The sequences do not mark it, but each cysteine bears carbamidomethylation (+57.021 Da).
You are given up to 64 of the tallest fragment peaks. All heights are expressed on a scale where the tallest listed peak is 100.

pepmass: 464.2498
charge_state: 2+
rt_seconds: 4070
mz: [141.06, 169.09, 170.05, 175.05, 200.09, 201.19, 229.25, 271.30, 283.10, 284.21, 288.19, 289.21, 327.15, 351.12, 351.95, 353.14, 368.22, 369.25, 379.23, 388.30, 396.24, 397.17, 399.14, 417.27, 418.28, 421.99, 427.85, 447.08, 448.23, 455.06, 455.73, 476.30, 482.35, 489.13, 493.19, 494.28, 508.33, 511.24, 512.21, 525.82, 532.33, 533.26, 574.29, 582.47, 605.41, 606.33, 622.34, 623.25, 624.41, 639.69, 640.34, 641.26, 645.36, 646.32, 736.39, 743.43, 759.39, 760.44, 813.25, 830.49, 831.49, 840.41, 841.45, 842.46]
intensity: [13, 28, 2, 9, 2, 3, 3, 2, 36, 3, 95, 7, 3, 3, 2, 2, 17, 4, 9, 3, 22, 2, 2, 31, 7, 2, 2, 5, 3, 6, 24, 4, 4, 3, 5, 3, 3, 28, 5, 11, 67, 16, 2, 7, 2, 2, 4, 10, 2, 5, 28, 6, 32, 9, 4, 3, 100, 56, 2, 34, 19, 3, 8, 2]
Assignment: PANLDEIR (0.99)
Elemental formula: C39H66N12O14
Calculated monoisotopic mass: 926.4821 Da
Precursor mass error: +3.1 ppm
Intensity explained: 82%
Residues the ladder does not order: none
Fragment matches: y1 at 175.05, y2 at 288.19, y3 at 417.27, y4 at 532.33, y5 at 645.36, y6 at 759.39, y7 at 830.49, b2 at 169.09, b3 at 283.10, b4 at 396.24, b5 at 511.24, b6 at 640.34, y3-H2O at 399.14, b4-NH3 at 379.23, b5-H2O at 493.19, b6-H2O at 622.34, b6-NH3 at 623.25, b7-NH3 at 736.39, a2 at 141.06, a4 at 368.22, b4 M+1 at 397.17, y3 M+1 at 418.28, b5 M+1 at 512.21, y4 M+1 at 533.26, b6-NH3 M+1 at 624.41, b6 M+1 at 641.26, y5 M+1 at 646.32, y6 M+1 at 760.44, y7 M+1 at 831.49

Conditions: Taxon: Cutibacterium granulosum DSM 20700. Protein digestion was performed with trypsin. The spectra come from Orbitrap Fusion Lumos, and fragmentation was by CID. Expect fragment mass errors of up to 0.5 m/z.